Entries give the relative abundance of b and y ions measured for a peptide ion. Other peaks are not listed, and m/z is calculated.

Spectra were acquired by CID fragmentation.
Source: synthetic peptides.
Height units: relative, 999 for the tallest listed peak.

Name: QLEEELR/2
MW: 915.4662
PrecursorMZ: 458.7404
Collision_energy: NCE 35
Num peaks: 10
175.119 30 y(1)
242.150 380 b(2)
288.203 120 y(2)
371.193 70 b(3)
417.246 50 y(3)
500.235 20 b(4)
546.288 130 y(4)
629.278 40 b(5)
675.331 999 y(5)
742.362 20 b(6)

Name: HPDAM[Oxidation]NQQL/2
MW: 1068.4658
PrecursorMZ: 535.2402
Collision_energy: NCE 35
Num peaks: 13
235.119 30 b(2)
260.160 70 y(2)
341.634 20 b(6)^2
350.146 20 b(3)
388.219 20 y(3)
405.664 150 b(7)^2
469.693 999 b(8)^2
502.262 50 y(4)
568.218 80 b(5)
682.261 50 b(6)
810.320 200 b(7)
835.361 20 y(7)
938.378 40 b(8)

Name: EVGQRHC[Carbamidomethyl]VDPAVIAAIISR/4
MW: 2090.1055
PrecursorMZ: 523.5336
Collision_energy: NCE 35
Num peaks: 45
175.119 60 y(1)
188.121 30 y(3)^2
244.663 80 y(4)^2
262.151 140 y(2)
280.182 60 y(5)^2
286.140 10 b(3)
315.700 90 y(6)^2
372.242 90 y(7)^2
375.235 460 y(3)
393.517 20 b(10)^3
414.198 20 b(4)
417.196 20 b(11)^3
421.777 30 y(8)^2
434.198 50 b(7)^2
450.219 60 b(12)^3
457.295 50 y(9)^2
483.732 60 b(8)^2
488.319 769 y(4)
505.821 410 y(10)^2
507.945 130 y(14)^3
511.593 999 b(14)^3
535.272 490 b(15)^3
541.246 30 b(9)^2
559.356 340 y(5)
563.335 20 y(11)^2
570.299 30 b(5)
572.966 749 b(16)^3
589.772 30 b(10)^2
602.665 30 y(16)^3
610.661 549 b(17)^3
612.869 40 y(12)^2
621.672 60 y(17)^3
625.291 120 b(11)^2
630.393 180 y(6)
639.672 400 b(18)^3
654.695 90 y(18)^3
674.825 799 b(12)^2
692.884 500 y(13)^2
707.358 20 b(6)
731.367 529 b(13)^2
743.477 30 y(7)
766.886 350 b(14)^2
802.404 460 b(15)^2
842.546 10 y(8)
858.946 110 b(16)^2

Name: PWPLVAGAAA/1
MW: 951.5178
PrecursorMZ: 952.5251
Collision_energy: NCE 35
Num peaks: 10
284.139 20 b(2)
381.192 30 b(3)
494.276 60 b(4)
593.345 160 b(5)
664.382 230 b(6)
669.393 320 y(8)
721.403 170 b(7)
792.440 679 b(8)
855.472 20 y(9)
863.477 999 b(9)

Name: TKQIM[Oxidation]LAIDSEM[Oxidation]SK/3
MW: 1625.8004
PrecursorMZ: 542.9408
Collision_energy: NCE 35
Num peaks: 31
230.150 50 b(2)
299.131 20 y(5)^2
309.668 40 b(5)^2
356.645 110 y(6)^2
358.208 20 b(3)
366.210 90 b(6)^2
381.180 50 y(3)
401.728 589 b(7)^2
413.187 310 y(7)^2
448.705 50 y(8)^2
458.270 849 b(8)^2
471.293 50 b(4)
505.247 200 y(9)^2
510.223 170 y(4)
515.784 370 b(9)^2
559.300 140 b(10)^2
578.765 90 y(10)^2
597.255 320 y(5)
618.328 90 b(5)
623.821 80 b(11)^2
635.307 20 y(11)^2
697.339 90 b(12)^2
699.336 90 y(12)^2
712.282 999 y(6)
731.412 100 b(6)
740.855 60 b(13)^2
802.449 450 b(7)
825.366 659 y(7)
896.403 40 y(8)
915.533 60 b(8)
1009.487 10 y(9)